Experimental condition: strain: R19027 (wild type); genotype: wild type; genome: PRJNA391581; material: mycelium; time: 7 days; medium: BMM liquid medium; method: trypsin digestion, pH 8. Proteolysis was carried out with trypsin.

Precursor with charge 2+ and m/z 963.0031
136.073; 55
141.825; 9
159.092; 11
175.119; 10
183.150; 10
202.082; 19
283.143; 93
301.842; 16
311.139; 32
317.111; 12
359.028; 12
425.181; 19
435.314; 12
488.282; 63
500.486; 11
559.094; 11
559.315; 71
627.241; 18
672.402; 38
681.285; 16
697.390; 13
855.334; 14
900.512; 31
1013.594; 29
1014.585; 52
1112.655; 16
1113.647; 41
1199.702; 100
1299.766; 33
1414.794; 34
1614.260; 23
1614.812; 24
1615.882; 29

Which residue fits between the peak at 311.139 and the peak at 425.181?
A difference of 114.042 is observed; it matches asparagine (N), residue mass 114.043.

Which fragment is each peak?
y5+: 488.282
y6+ +A: 559.315
y7+ +L: 672.402
y9+ +DI: 900.512
y10+ +L: 1013.594
y11+ +V: 1112.655
y12+ +S: 1199.702
b2+ +FY: 311.139
b3+ +N: 425.181
b5+ +SD: 627.241
a2+: 283.143
internal NS: 202.082
internal NSD: 317.111
immonium Y: 136.073

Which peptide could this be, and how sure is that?
FYNSDVSVLDILAGNIGK, very strong

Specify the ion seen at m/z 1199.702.
Identity of m/z 1199.702: y12+ - the last 12 residues (SVLDILAGNIGK), charge 1+.

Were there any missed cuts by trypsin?
Zero missed sites.

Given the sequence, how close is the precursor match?
Using the theoretical m/z of 963.0044, one obtains an error of -1.3 ppm.